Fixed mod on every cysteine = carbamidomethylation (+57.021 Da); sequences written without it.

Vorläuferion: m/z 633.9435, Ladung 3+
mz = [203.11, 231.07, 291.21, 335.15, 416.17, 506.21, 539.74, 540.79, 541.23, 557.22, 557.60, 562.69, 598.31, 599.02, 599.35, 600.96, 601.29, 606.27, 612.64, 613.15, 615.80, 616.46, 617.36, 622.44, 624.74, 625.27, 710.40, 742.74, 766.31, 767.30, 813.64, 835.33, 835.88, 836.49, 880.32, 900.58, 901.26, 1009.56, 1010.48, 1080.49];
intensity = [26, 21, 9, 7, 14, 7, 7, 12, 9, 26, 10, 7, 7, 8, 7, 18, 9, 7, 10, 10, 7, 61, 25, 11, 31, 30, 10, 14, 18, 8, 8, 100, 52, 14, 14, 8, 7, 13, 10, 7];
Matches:
- VMGQNM[+15.9949]VSESDMGKDKQ, 0.85
Elemental formula: C74H126N22O30S3 | Precursor mass error: -4.5 ppm | Explained intensity: 35% | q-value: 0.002 | Species: Prymnesium parvum
Fragment assignments:
| m/z | ion |
|---|---|
| 203.11 | a2 |
| 231.07 | b2 |
| 416.17 | b4 |
| 557.60 | y15+++ |
| 562.69 | y10++ |
| 600.96 | y16+++ |
| 612.64 | y11++ |
| 742.74 | y13++ |
| 813.64 | b15++ |
| 835.33 | y15++ |
| 901.26 | y16++ |

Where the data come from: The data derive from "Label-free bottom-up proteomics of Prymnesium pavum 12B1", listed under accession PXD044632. The biological source of the sample is Prymnesium parvum. Sample conditions: strain: 12B1; material: lyophilized cell pellet; extract: tryptic peptides (urea/SDS lysate). The sample was digested using trypsin. Spectra were acquired by CID fragmentation; the instrument was Orbitrap Fusion. Fragment m/z values are accurate only to about 0.5.